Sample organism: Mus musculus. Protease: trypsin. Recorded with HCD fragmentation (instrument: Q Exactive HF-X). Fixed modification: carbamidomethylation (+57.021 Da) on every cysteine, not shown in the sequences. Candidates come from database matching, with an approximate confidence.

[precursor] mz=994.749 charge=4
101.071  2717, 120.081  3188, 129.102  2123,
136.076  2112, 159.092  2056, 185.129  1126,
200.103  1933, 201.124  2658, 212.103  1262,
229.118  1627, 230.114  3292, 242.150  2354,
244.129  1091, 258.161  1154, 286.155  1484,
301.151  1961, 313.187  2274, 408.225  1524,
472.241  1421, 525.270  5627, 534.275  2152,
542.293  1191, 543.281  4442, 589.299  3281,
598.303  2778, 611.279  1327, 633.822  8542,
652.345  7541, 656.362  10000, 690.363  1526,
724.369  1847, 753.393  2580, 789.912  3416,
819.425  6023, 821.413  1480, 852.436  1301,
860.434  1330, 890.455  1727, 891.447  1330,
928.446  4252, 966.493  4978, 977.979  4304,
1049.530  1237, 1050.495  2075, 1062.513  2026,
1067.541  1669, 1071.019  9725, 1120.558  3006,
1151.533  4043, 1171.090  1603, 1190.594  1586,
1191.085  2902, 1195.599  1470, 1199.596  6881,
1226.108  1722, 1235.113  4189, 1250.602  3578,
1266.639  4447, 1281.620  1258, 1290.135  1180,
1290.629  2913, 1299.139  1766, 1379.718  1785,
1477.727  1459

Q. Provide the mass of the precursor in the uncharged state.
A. Result 3974.967 Da; calc: (m/z − 1.00728) × 4.

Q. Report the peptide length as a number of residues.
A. Peptide length = 35 residues.

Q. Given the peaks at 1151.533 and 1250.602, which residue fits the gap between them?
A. The distance between the peaks is 99.069, which fits the residue mass of valine (V), 99.068.

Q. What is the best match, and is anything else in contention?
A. DLDKAIYFTQALQAGTVWVNTYNIVTCHTPFGGFK - secure

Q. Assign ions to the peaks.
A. 408.225 y4, 652.345 y6, 753.393 y7, 890.455 y8, 1151.533 y10, 1250.602 y11, 1477.727 y13, 928.446 y16++, 977.979 y17++, 1071.019 y18++, 1120.558 y19++, 1199.596 y21++, 1235.113 y22++, 1299.139 y23++, 229.118 b2, 472.241 b4, 543.281 b5, 656.362 b6, 819.425 b7, 966.493 b8, 1067.541 b9, 534.275 b9++, 1195.599 b10, 598.303 b10++, 1266.639 b11, 633.822 b11++, 1379.718 b12, 690.363 b12++, 789.912 b14++, 129.102 y1-H2O, 1062.513 y18-NH3++, 1191.085 y21-NH3++, 1226.108 y22-H2O++, 1290.135 y23-H2O++, 1290.629 y23-NH3++, 525.270 b5-H2O, 1049.530 b9-H2O, 589.299 b10-H2O++, 860.434 b16-NH3++, 201.124 a2, 185.129 int AI, 200.103 int QA, 212.103 int TQ-H2O, 230.114 int TQ, 242.150 int LQ, 244.129 int DK, 258.161 int VW-CO, 286.155 int VW, 301.151 int TQA, 313.187 int QAL, 101.071 Q immonium, 120.081 F immonium, 136.076 Y immonium, 159.092 W immonium

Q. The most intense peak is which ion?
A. The peak at m/z 656.362 belongs to b6, i.e. the first 6 residues (DLDKAI), charge 1+.

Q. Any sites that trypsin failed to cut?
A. Yes, 1; the enzyme did not cut after K4.

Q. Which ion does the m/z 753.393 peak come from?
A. The ion observed at m/z 753.393 is y7. It represents the last 7 residues (TPFGGFK), charge 1+.

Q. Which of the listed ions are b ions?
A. b2, b4, b5, b6, b7, b8, b9, b10, b11, b12 and b14.